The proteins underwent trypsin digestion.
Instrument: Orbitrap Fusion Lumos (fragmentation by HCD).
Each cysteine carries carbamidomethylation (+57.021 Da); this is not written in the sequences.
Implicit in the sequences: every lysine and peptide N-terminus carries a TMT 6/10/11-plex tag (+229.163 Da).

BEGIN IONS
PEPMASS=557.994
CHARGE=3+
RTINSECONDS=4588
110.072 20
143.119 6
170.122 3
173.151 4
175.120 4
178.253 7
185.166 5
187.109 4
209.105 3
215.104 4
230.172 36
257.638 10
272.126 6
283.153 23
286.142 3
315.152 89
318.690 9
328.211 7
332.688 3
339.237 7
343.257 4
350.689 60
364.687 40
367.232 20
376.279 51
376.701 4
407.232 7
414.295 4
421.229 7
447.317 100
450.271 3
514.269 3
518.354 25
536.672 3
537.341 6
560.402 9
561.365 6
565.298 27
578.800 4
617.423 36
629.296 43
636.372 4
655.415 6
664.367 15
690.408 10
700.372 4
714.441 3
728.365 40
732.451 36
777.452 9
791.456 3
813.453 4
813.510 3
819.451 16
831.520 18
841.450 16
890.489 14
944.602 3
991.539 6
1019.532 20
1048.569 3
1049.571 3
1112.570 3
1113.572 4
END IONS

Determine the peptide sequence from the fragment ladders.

The neutral mass of the precursor (m/z 557.994, 3+) is 1670.960 Da.

y ions in order from the C-terminus, measured from water plus a proton (19.018):
y1 376.279: +357.261 = K(+229.16)
y2 447.317: +71.038 = A
y3 560.402: +113.085 = L/I
y4 617.423: +57.021 = G
y5 732.451: +115.028 = D
y6 831.520: +99.069 = V
y7 944.602: +113.082 = L/I
What remains between the final y ion and the whole peptide (MH+)? 727.37 = residues left unassigned

b ions: N-terminus first, starting mass one proton (1.007):
b1 367.232: +366.225 = H with the terminal +229.16
b2 514.269: +147.037 = M(+15.99)
b3 629.296: +115.027 = D
b4 728.365: +99.069 = V
b5 841.450: +113.085 = L/I
b? 1112.570: +271.120 = perhaps D + R (order unknown)
Step from the last b ion to MH+ less water: 541.39 = residues left unassigned

Match = HM[+15.9949]DVIVDGLAK, mass (calc.) = 1670.943 Da. The ladders do not distinguish L from I.

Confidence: 0.99
Ions assigned: 376.28 = y1 +K; 447.32 = y2 +A; 560.40 = y3 +L; 617.42 = y4 +G; 732.45 = y5 +D; 831.52 = y6 +V; 944.60 = y7 +I; 367.23 = b1 +H; 514.27 = b2 +M[+15.9949]; 257.64 = b2++; 629.30 = b3 +D; 315.15 = b3++; 728.37 = b4 +V; 364.69 = b4++; 841.45 = b5 +I; 421.23 = b5++; 1112.57 = b8 +VDG; 714.44 = y5-H2O; 813.51 = y6-H2O; 450.27 = b2-CH4SO; 565.30 = b3-CH4SO; 664.37 = b4-CH4SO; 777.45 = b5-CH4SO; 1048.57 = b8-CH4SO; 339.24 = a1; 700.37 = a4; 813.45 = a5; 187.11 = internal-DV-CO; 215.10 = internal-DV; 272.13 = internal-VDG; 286.14 = internal-DGL; 110.07 = imm. H; 230.17 = whole tag; 1049.57 = b8-CH4SO iso1; 1113.57 = b8 iso1